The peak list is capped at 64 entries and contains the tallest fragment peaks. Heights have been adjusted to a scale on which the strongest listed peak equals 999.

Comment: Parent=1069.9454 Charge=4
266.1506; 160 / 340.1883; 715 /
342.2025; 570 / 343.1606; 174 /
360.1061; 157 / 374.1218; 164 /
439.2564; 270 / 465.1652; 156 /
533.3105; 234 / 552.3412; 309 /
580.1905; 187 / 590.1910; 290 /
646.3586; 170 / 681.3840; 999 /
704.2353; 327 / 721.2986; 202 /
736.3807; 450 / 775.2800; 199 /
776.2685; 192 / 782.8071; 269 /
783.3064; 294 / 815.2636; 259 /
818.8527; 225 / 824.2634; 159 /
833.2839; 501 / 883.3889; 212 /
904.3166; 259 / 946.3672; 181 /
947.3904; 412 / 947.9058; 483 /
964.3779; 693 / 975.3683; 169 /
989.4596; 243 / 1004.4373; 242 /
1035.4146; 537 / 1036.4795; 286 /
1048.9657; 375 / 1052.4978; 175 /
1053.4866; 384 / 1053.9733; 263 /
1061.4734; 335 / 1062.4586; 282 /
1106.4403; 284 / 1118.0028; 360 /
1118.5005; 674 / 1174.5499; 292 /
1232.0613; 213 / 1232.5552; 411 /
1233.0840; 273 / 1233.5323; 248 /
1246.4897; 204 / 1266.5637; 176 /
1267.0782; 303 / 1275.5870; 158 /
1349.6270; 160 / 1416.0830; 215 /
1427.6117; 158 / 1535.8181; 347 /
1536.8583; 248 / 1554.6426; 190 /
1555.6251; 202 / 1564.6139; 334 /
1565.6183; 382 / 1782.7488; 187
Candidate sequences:
#1 VIEPIEPEEPAGRGEDEEEELDSFDDDEAAGGESEEDEI - 90%
Modifications: none
Chemical formula: C176H262N42O82
Calculated mass: 4275.7623 Da
Share of listed intensity explained: 40%
Bond coverage: 12 of 38
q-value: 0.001
Protein: Conserved domain protein (MXAN_5724, Q1D0G1)
Location: 59-97
Organism: Myxococcus xanthus
Observed mass: 4275.752 Da
Assignments: int. IEP = 340.1883 | b3 = 342.2025 | int. DDE = 360.1061 | int. EDE = 374.1218 | b4 = 439.2564 | int. DSFD = 465.1652 | b5 = 552.3412 | b6 = 681.3840 | y6 = 721.2986 | y9-H2O = 946.3672 | y9 = 964.3779 | y10 = 1035.4146 | b19++ = 1053.4866 | b20++ = 1118.0028 | b20++ M+1 = 1118.5005 | b21++ = 1174.5499 | b22++ = 1232.0613 | b22++ M+1 = 1232.5552 | b23-H2O++ = 1266.5637 | b23++ = 1275.5870

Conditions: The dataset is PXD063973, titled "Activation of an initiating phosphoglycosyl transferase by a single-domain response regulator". Sampled organism(s): Myxococcus xanthus DK 1622. The sample: strain: DK1622 background; material: cells. Protein cleavage by trypsin. Instrument: Orbitrap Exploris 480; fragmentation: HCD.